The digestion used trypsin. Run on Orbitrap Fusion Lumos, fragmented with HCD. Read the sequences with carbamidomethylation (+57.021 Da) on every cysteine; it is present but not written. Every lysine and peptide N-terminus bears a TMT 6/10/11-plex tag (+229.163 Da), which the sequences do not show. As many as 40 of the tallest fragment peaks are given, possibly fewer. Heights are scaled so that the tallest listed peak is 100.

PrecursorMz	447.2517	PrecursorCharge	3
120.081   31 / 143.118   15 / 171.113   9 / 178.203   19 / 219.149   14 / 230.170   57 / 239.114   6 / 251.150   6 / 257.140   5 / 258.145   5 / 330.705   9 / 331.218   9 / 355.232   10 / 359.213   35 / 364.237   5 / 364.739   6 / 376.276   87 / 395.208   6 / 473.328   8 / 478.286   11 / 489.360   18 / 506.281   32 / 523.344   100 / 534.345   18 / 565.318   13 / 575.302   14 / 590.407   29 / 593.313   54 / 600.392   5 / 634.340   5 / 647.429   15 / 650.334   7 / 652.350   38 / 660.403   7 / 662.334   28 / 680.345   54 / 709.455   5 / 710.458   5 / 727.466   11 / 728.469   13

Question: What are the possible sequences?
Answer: EFSSHFK (0.99)

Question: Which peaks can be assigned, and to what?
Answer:
- y_1 +K, 376.276
- y_2 +F, 523.344
- y_3 +H, 660.403
- y_3(2+), 330.705
- b_1 +E, 359.213
- b_2 +F, 506.281
- b_3 +S, 593.313
- b_4 +S, 680.345
- b_3-H2O, 575.302
- b_4-H2O, 662.334
- a_1, 331.218
- a_2, 478.286
- a_3, 565.318
- a_4, 652.350
- immonium F, 120.081
- tag ion, 230.170

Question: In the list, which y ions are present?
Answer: y1, y2 and y3.

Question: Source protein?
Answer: F-box only protein 30 (Fbxo30, Q8BJL1), residues 532 to 538.

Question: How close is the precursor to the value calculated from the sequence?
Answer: Calc. m/z 447.2519, error -0.4 ppm.